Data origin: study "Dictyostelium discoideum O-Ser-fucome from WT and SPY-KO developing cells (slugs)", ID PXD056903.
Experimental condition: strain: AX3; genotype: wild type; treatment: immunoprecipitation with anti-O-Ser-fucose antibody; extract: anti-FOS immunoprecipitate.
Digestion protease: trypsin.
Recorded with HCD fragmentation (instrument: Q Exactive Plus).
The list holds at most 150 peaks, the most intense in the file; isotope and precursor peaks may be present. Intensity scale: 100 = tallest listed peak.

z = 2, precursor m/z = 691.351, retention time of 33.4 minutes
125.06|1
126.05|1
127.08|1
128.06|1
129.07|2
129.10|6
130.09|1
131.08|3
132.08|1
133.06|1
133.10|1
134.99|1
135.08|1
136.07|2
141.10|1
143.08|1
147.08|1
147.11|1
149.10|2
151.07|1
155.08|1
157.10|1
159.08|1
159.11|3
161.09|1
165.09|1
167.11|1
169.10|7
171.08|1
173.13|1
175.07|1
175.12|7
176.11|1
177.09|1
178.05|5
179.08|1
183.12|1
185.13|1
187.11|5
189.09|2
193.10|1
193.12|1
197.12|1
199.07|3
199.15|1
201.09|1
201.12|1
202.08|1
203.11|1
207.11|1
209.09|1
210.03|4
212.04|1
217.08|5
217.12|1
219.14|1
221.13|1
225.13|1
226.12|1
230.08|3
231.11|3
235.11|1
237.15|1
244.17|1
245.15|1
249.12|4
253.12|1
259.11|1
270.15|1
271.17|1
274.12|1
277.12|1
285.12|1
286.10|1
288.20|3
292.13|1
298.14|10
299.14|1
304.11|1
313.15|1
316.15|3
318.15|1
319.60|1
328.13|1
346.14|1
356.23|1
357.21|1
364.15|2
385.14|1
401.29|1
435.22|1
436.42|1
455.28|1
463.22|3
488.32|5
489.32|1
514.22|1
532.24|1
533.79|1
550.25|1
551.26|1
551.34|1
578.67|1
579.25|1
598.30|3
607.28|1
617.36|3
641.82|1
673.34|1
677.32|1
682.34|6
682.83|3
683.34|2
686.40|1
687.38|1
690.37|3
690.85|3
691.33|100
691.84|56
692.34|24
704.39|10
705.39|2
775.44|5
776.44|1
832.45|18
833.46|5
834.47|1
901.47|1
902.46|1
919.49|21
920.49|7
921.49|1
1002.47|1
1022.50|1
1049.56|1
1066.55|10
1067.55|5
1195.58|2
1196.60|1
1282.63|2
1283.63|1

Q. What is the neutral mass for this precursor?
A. The calculation (m/z − 1.00728) × 2 returns 1380.687 Da.

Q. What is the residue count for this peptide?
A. Length: 13 residues.

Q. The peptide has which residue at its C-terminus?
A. R, that is, arginine.

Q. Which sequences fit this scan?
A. VSEFSGASESILR
Conf.: 0.99

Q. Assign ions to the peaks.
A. 159.08 AS internal; 159.11 a2; 169.10 b2-18; 173.13 SI-28 internal; 175.12 y1; 187.11 b2; 189.09 SE-28 internal; 199.07 SE-18 internal; 201.12 SI internal; 207.11 FS-28 internal; 217.08 SE internal; 235.11 FS internal; 249.12 EF-28 internal; 271.17 y2-17; 274.12 FSG-18 internal; 277.12 EF internal; 286.10 SES-18 internal; 288.20 y2; 292.13 FSG internal; 298.14 b3-18; 299.14 b3-18 M+1; 304.11 SES internal; 316.15 b3; 346.14 SEF-18 internal; 364.15 SEF internal; 401.29 y3; 435.22 a4; 463.22 b4; 488.32 y4; 489.32 y4 M+1; 532.24 b5-18; 533.79 y10(2+); 550.25 b5; 598.30 y11(2+); 607.28 b6; 617.36 y5; 641.82 y12(2+); 682.34 parent-18(2+); 704.39 y6; 705.39 y6 M+1; 775.44 y7; 776.44 y7 M+1; 832.45 y8; 833.46 y8 M+1; 834.47 y8 M+2; 901.47 y9-18; 902.46 y9-17; 919.49 y9; 920.49 y9 M+1; 921.49 y9 M+2; 1066.55 y10; 1067.55 y10 M+1; 1195.58 y11; 1196.60 y11 M+1; 1282.63 y12; 1283.63 y12 M+1

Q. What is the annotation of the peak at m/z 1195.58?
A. What appears at m/z 1195.58 is y11, namely the last 11 residues (EFSGASESILR), charge 1+.

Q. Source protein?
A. Thioredoxin-1 (trxA, P29445), residues 86 to 98.

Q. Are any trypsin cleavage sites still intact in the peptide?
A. The peptide contains none.